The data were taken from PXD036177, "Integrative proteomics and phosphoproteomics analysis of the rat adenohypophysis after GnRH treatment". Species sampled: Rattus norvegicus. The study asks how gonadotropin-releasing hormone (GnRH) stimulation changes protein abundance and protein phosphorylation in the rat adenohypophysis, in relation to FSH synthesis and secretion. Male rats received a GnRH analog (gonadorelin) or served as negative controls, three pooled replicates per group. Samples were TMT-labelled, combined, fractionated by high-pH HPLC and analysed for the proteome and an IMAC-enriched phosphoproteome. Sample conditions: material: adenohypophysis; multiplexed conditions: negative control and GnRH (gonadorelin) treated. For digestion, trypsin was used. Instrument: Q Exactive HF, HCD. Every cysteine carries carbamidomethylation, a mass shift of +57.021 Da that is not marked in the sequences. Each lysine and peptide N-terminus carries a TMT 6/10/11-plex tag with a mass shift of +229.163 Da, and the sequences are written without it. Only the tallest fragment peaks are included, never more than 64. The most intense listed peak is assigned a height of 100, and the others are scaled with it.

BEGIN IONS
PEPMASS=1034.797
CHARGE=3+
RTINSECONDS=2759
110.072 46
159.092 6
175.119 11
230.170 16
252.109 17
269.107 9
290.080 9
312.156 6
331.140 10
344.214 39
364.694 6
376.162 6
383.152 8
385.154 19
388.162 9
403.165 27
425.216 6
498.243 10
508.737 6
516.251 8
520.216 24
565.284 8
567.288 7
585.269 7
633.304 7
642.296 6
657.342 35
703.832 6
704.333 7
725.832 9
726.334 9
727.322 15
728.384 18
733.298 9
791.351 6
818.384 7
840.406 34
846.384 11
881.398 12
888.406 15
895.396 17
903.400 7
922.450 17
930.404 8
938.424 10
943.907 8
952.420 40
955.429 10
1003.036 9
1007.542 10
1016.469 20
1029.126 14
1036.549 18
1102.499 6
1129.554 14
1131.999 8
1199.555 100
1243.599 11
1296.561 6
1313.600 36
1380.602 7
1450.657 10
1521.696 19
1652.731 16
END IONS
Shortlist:
1. NPTDACQLNYDMHNPFDICAASYR, 0.99
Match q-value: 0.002
Stretches of unproven order: P2-D4, Y10-D11, S22-Y23
Assignments: 110.07 = immonium H | 175.12 = y(1) | 230.17 = whole tag | 252.11 = int. HN | 269.11 = int. MH | 344.21 = b(1) | 383.15 = int. MHN | 425.22 = y(3) | 567.29 = y(5) | 657.34 = b(4) | 725.83 = y(12)++ | 726.33 = y(12)++ M+1 | 727.32 = y(6) | 728.38 = b(5) | 791.35 = y(13)++ | 840.41 = y(7) | 888.41 = b(6) | 895.40 = b(13)++ | 930.40 = y(15)++ | 943.91 = b(14)-NH3++ | 952.42 = b(14)++ | 955.43 = y(8) | 1016.47 = b(7) | 1029.13 = precursor-NH3+++ | 1102.50 = y(9) | 1129.55 = b(8) | 1132.00 = b(17)++ | 1199.56 = y(10) | 1243.60 = b(9) | 1296.56 = y(11)-NH3 | 1313.60 = y(11) | 1450.66 = y(12) | 1521.70 = b(11) | 1652.73 = b(12)